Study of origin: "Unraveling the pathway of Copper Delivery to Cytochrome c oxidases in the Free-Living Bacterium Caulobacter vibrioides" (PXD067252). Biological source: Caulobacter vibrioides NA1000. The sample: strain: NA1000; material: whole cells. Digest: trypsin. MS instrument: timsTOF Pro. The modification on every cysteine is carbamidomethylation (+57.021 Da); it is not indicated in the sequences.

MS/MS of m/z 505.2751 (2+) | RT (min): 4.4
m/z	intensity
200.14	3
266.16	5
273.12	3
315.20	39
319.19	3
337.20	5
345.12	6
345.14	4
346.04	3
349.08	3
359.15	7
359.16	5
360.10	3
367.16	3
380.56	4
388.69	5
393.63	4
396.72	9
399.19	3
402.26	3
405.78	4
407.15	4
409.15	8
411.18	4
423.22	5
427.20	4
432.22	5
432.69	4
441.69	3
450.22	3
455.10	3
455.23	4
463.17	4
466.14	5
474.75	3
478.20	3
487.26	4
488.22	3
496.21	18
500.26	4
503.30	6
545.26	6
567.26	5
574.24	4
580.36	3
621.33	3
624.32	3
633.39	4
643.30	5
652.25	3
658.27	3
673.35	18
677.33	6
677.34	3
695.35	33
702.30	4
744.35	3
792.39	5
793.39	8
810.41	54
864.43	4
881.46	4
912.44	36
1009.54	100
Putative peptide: AKHKDDPAK (confidence 0.99)
Modified residues: none
Formula: C43H72N14O14
Theoretical neutral mass: 1008.5352 Da
Mass error: +0.4 ppm
Explained intensity: 56%
Backbone bonds with an ion: 5 of 8
Protein match: Membrane protein insertase YidC (yidC, B8H1E8)
Protein positions: 429-437
Measured neutral mass: 1008.536 Da
Matched peaks: b2 (200.14) | y3 (315.20) | b3-H2O (319.19) | b3 (337.20) | b8-H2O^2 (423.22) | b8^2 (432.22) | internal-HKDD (496.21) | y5 (545.26) | y6 (673.35) | b6-H2O (677.34) | b6 (695.35) | y7-NH3 (793.39) | y7 (810.41) | p (1009.54)